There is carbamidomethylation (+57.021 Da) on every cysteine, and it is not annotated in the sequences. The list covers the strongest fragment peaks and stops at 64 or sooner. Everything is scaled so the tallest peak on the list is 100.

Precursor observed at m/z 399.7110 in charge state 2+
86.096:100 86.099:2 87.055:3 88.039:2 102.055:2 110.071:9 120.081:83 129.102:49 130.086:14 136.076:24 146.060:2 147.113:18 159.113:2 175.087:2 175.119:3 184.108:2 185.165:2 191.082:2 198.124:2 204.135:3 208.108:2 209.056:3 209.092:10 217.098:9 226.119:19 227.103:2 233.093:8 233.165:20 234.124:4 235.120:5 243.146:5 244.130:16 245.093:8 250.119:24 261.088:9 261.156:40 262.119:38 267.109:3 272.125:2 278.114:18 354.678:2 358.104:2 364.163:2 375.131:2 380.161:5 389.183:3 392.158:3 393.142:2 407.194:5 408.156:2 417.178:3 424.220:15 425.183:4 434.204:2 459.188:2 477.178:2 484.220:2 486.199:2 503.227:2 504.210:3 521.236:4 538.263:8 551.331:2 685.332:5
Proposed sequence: YFLNGGK
Match probability: 0.70
Peak labels:
147.11 → y1
204.14 → y2
261.16 → y3
424.22 → b3
538.26 → b4
129.10 → y1-H2O
130.09 → y1-NH3
243.15 → y3-H2O
244.13 → y3-NH3
521.24 → b4-NH3
86.10 → Imm-L/I
87.06 → Imm-N
120.08 → Imm-F
136.08 → Imm-Y

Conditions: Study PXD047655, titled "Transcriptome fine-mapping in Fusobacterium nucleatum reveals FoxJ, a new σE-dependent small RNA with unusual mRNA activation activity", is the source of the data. The sample derives from Fusobacterium nucleatum subsp. nucleatum ATCC 23726. Sample details: strain: ATCC 23726; material: cells; genome: NZ_CP028109.1. Protein digestion was performed with trypsin. The instrument in this experiment was Orbitrap Fusion; ions were fragmented by HCD.